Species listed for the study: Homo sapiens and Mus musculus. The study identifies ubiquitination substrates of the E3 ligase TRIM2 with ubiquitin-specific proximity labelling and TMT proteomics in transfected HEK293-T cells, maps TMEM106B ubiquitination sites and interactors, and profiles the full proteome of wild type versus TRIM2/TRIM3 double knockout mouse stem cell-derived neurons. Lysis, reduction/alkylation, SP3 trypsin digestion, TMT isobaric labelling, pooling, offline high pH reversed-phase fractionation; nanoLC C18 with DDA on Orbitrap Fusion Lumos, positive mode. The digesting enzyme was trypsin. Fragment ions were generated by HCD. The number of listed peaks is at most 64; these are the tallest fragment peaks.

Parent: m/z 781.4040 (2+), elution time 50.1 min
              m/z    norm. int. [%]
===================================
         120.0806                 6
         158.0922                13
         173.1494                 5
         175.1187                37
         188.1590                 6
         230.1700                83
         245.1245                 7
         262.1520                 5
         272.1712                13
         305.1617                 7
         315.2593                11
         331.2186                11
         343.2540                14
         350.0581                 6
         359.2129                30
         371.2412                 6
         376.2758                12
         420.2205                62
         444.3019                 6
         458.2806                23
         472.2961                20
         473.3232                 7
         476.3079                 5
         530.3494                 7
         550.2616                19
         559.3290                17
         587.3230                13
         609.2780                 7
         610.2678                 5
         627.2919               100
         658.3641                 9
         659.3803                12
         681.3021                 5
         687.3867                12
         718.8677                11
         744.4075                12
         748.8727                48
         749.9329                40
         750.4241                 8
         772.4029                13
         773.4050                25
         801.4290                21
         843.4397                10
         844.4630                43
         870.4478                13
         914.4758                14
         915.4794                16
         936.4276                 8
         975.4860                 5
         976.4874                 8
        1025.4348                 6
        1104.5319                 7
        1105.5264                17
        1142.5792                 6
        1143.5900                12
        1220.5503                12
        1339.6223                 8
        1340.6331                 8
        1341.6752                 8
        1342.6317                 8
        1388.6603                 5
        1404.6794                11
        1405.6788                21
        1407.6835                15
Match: [TMT6plex]-LDEANAALDSASR [near certain, 99%]
Mods: a TMT 6/10/11-plex tag on the N-terminus
Chemical formula: C61[13C]4H109N18[15N]O25
Theoretical neutral mass: 1560.7947 Da
Precursor error: -0.8 ppm
Matched intensity: 35%
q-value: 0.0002
Precursor neutral mass: 1560.793 Da
Labelled peaks:
- y1-NH3, 158.0922
- y1, 175.1187
- whole tag, 230.1700
- y2-NH3, 245.1245
- y2, 262.1520
- a1, 315.2593
- b1, 343.2540
- y4, 420.2205
- b2, 458.2806
- a3, 559.3290
- b3, 587.3230
- b4, 658.3641
- a5, 744.4075
- b5, 772.4029
- b6, 843.4397
- b7, 914.4758
- y10, 975.4860
- y11, 1104.5319
- b9, 1142.5792